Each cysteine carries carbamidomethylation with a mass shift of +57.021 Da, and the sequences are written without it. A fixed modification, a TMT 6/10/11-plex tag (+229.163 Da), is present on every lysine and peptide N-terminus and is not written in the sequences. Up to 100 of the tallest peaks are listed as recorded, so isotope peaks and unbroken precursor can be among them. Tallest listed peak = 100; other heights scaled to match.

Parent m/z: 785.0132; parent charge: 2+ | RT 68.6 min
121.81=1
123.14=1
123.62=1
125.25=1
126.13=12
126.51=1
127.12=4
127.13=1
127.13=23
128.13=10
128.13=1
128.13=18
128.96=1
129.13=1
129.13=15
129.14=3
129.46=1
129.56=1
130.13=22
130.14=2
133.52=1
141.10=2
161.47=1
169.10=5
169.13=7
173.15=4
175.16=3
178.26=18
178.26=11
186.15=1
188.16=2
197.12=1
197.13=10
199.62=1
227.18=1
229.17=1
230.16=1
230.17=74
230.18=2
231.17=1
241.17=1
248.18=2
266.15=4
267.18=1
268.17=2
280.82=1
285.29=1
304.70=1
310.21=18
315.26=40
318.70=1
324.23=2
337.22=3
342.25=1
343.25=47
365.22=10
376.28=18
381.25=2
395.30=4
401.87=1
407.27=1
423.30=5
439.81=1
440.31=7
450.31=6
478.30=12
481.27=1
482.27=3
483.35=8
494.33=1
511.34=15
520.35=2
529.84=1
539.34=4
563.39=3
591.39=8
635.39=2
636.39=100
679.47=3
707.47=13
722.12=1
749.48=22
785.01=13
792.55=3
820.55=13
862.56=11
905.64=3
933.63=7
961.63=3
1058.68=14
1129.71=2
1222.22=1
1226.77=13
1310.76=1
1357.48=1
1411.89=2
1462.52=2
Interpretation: LPAPVLLPYK (confident, 99%)
Modified residues: only the fixed ones; Chemical formula: C72[13C]8H131N13[15N]2O16; Precursor mass error: +0.7 ppm; Intensity explained: 86%; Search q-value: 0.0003; Observed mass: 1568.012 Da
Labelled peaks: 376.28 = y1 +K | 539.34 = y2 +Y | 636.39 = y3 +P | 749.48 = y4 +L | 862.56 = y5 +L | 961.63 = y6 +V | 1058.68 = y7 +P | 529.84 = y7++ | 1129.71 = y8 +A | 1226.77 = y9 +P | 343.25 = b1 +L | 440.31 = b2 +P | 511.34 = b3 +A | 707.47 = b5 +PV | 820.55 = b6 +L | 933.63 = b7 +L | 315.26 = a1 | 483.35 = a3 | 679.47 = a5 | 792.55 = a6 | 905.64 = a7 | 785.01 = precursor++ | 141.10 = int. PA-CO | 169.10 = int. PA | 169.13 = int. PV-CO | 197.13 = int. PV | 227.18 = int. LL | 266.15 = int. PAP | 268.17 = int. APV | 310.21 = int. PVL | 324.23 = int. LLP | 365.22 = int. PAPV | 381.25 = int. APVL | 423.30 = int. PVLL | 478.30 = int. PAPVL | 520.35 = int. PVLLP | 591.39 = int. PAPVLL | 230.17 = whole tag | 126.13 = reporter | 127.12 = reporter | 127.13 = reporter | 127.13 = reporter | 128.13 = reporter | 128.13 = reporter | 128.13 = reporter | 129.13 = reporter | 129.13 = reporter | 129.14 = reporter | 130.13 = reporter | 130.14 = reporter | 231.17 = whole tag M+1

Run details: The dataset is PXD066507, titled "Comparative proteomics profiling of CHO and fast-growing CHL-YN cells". Taxonomy: Cricetulus griseus. Protein digestion was performed with trypsin. Instrument: Orbitrap Fusion Lumos; fragmentation: HCD.